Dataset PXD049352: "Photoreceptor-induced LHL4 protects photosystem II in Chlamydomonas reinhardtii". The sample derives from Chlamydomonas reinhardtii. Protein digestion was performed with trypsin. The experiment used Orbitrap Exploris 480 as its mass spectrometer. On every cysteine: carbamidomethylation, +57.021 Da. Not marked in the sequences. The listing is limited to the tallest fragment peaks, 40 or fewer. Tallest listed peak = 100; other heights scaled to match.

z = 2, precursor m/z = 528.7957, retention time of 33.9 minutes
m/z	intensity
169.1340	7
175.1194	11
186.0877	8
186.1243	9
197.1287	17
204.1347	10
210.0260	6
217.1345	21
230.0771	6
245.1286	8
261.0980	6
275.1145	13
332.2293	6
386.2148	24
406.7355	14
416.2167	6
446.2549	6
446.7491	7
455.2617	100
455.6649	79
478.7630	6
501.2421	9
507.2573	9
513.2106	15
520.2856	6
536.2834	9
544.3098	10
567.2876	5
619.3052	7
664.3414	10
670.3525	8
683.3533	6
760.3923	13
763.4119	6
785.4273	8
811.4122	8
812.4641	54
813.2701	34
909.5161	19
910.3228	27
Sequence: FPE(-18.01)QAKQVK (probable, 85%)
Monoisotopic mass: 1055.5764 Da | Mass error: +0.4 ppm | Explained intensity: 42% | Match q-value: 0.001 | Protein: Uncharacterized protein (CHLRE_12g490500v5, A8ILP2) | Protein positions: 127-135
Peak labels: y7 at 812.4641 | y7++ at 406.7355 | y8 at 909.5161 | y8++ at 455.2617 | b2 at 245.1286 | b6 at 683.3533 | b7 at 811.4122 | y8-H2O++ at 446.2549 | y8-NH3++ at 446.7491 | a2 at 217.1345 | parent-NH3++ at 520.2856 | int PE(-18.01)QAK at 536.2834 | int PE(-18.01)QAKQ at 664.3414